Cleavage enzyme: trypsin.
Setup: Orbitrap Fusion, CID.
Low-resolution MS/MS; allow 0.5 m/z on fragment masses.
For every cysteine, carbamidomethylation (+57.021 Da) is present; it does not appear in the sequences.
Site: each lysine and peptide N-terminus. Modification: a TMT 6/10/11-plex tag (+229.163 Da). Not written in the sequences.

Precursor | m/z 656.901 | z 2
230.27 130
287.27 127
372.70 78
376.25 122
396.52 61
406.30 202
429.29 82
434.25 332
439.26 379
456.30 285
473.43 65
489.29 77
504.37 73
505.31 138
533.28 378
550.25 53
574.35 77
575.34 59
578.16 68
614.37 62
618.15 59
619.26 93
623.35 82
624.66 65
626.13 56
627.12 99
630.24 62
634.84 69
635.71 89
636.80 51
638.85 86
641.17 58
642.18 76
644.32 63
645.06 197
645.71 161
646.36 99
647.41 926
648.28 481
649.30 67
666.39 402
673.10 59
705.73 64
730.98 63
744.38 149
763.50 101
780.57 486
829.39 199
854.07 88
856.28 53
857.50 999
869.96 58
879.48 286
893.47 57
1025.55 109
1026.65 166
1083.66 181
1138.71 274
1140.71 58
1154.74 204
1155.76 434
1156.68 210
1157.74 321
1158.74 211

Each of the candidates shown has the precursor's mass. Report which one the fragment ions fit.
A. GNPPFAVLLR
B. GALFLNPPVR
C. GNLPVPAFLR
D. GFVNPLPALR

GFVNPLPALR, candidate D. b and y ion matches: 5 for A, 5 for B, 5 for C and 13 for D.

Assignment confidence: 99%
Annotation: 287.27 is b1, 406.30 is a2, 434.25 is b2, 439.26 is y4-NH3, 456.30 is y4, 505.31 is a3, 533.28 is b3, 630.24 is b4-NH3, 647.41 is b4, 666.39 is y6, 744.38 is b5, 763.50 is y7-NH3, 780.57 is y7, 857.50 is b6, 879.48 is y8, 1025.55 is b8, 1026.65 is y9, 1138.71 is b9